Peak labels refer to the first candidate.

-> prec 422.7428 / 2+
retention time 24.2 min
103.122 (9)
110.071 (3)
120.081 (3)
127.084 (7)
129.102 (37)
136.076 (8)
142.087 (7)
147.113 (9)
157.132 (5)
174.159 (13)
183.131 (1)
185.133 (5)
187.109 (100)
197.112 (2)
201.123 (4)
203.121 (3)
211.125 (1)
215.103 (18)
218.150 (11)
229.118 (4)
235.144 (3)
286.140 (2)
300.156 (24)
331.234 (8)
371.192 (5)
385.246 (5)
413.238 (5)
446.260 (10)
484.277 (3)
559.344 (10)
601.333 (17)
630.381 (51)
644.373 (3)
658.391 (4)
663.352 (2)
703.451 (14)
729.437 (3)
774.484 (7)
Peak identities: y1 +K = 147.11, y2 +A = 218.15, y3 +L = 331.23, y4 +D = 446.26, y5 +L = 559.34, y6 +A = 630.38, b2 +DV = 215.10, b3 +A = 286.14, y1-H2O = 129.10, y2-NH3 = 201.12, a2 = 187.11, internal LD = 229.12, internal ALD = 300.16, internal ALDL = 413.24
Top candidate: DVALDLAK
Estimated confidence: 0.99
Modified residues: none
Elemental formula: C37H65N9O13
Precursor error: +1.0 ppm
Precursor neutral mass: 843.471 Da

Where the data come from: Proteins were proteolysed with trypsin.